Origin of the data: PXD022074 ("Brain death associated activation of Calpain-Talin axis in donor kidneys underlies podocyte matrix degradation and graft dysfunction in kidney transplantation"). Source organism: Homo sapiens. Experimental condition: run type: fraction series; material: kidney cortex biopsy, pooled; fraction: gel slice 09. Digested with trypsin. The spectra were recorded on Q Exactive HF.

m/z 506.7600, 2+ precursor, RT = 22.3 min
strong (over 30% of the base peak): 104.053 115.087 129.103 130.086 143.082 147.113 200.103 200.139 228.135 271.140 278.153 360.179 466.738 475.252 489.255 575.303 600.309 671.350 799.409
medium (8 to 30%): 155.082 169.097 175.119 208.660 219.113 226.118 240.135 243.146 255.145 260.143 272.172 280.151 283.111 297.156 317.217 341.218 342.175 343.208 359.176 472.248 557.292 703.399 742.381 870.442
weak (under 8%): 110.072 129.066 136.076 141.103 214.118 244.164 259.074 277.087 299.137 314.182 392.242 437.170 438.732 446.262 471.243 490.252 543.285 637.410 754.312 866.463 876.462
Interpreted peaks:
175.119: y_1
272.172: y_2
343.208: y_3
472.248: y_4
543.285: y_5
600.309: y_6
671.350: y_7
742.381: y_8
799.409: y_9
870.442: y_10
471.243: y_11++
143.082: b_2
214.118: b_3
271.140: b_4
342.175: b_5
255.145: y_2-NH3
115.087: a_2
243.146: a_4
314.182: a_5
200.103: int(AAG)
Top candidate: AAAGAAGAEAPR
P(correct): 99%
Other candidates: n/a
PTMs: none
Molecular formula: C41H69N15O15
Calculated mass: 1011.5098 Da
Precursor mass error: -4.3 ppm
Intensity explained: 36%
Organism: Homo sapiens
Measured neutral mass: 1011.505 Da
Residues the ladder does not order: none